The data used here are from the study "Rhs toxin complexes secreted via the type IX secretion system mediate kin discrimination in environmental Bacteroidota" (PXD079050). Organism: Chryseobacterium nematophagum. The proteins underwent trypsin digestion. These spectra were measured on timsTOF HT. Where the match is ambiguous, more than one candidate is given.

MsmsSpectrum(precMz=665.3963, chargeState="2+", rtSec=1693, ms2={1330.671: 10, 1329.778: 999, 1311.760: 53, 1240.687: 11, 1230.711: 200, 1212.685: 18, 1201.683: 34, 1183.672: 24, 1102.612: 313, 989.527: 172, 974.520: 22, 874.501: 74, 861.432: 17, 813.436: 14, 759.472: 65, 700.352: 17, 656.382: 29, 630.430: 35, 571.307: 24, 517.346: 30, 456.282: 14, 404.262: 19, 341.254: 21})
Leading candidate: VKIDN[+0.9840]Q[+0.9840]IITRK (99%)
Mods: deamidation on N5 and deamidation on Q6
Elemental formula: C58H104N16O19
Calculated mass: 1328.7664 Da
Share of listed intensity explained: 93%
Cleavages seen: 9 of 10
Annotated peaks:
341.254: b3
404.262: y3
456.282: b4
517.346: y4
571.307: b5
630.430: y5
656.382: prec-H2O^2
700.352: b6
759.472: y6
813.436: b7
874.501: y7
989.527: y8
1102.612: y9
1183.672: b10
1212.685: y10-H2O
1230.711: y10
1329.778: prec